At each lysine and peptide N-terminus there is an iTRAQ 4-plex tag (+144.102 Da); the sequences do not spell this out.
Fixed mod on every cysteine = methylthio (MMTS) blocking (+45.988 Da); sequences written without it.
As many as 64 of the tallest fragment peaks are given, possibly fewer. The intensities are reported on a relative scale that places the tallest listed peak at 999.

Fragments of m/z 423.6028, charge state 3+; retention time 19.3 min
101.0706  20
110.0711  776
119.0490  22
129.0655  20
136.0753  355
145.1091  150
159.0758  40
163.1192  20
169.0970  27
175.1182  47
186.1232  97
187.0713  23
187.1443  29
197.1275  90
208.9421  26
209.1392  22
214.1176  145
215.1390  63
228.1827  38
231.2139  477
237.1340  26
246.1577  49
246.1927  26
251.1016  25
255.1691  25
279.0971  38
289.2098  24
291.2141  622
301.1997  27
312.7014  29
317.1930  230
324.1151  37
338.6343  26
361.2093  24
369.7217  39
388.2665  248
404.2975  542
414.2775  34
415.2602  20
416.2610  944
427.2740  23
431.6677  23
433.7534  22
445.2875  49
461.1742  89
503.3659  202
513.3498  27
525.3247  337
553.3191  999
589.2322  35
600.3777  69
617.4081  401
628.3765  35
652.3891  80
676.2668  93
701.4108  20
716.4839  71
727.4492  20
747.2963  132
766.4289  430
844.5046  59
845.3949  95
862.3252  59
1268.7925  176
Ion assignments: 291.2141 y1, 404.2975 y2, 503.3659 y3, 617.4081 y4, 427.2740 y6^2, 246.1577 b1, 317.1930 b2, 416.2610 b3, 553.3191 b4, 652.3891 b5, 766.4289 b6, 600.3777 y4-NH3, 388.2665 a3, 525.3247 a4, 1268.7925 prec, 186.1232 internal-VN-CO, 209.1392 internal-VH-CO, 214.1176 internal-VN, 237.1340 internal-VH, 110.0711 imm. H, 145.1091 intact tag
ID: TAVHVNVIK (confidence 99%)
Elemental formula: C52[13C]6H101N15[15N]2O14; Monoisotopic mass: 1267.7856 Da; Share of listed intensity explained: 72%; Bond coverage: 8 of 8; Residues the ladder does not order: none

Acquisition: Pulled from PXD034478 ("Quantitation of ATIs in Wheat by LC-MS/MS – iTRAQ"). Species in the dataset: Triticum aestivum and Triticum turgidum subsp. durum. Amylase/trypsin inhibitors (ATIs) were silenced in common wheat (Bobwhite, by RNAi) and durum wheat (Svevo, by CRISPR-Cas9 editing), and controls and silenced lines were compared by several LC-MS/MS quantitation approaches. In this iTRAQ dataset each durum or common wheat repetition combined the control cultivar (two channels) and one silenced line (two channels) in a 4-plex, fractionated into 12 high-pH fractions. enzyme=trypsin. The mass spectrometer was Q Exactive HF.